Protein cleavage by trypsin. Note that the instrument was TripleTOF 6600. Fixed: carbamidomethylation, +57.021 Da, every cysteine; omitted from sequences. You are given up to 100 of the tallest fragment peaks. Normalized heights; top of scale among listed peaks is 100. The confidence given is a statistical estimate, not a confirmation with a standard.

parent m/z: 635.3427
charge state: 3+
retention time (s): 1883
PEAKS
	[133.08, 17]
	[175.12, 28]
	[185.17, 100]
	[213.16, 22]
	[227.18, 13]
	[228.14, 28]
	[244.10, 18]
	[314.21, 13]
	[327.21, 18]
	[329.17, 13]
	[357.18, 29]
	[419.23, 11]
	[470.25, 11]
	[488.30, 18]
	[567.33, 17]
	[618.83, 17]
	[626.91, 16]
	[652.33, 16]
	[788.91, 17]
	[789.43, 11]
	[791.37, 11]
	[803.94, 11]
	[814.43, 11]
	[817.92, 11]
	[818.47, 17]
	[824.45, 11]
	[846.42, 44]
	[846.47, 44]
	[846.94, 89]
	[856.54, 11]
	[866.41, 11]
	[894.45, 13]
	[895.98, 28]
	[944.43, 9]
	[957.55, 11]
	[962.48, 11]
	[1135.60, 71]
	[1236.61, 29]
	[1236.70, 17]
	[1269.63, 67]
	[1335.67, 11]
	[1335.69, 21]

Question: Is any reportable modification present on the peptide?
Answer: Negative.

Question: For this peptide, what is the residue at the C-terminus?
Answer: Arginine (R)

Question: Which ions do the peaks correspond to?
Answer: 175.12 y1 +R, 814.43 y6, 1135.60 y9 +PHS, 1236.61 y10 +T, 618.83 y10^2, 1335.69 y11 +V, 789.43 y13^2 +EI, 817.92 y14^2 +G, 846.42 y15^2 +G, 895.98 y16^2 +V, 213.16 b2 +IV, 327.21 b4 +GG, 314.21 internal-IVT, 357.18 internal-GGEI

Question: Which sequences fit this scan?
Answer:
1. IVGGEIVTPHSWPWAVR, probability 99%

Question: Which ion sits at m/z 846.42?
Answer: The ion y15^2 gives the peak at m/z 846.42; it corresponds to the last 15 residues (GGEIVTPHSWPWAVR), charge 2+.

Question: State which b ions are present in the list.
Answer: b2 and b4.

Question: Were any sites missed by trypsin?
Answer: It has none.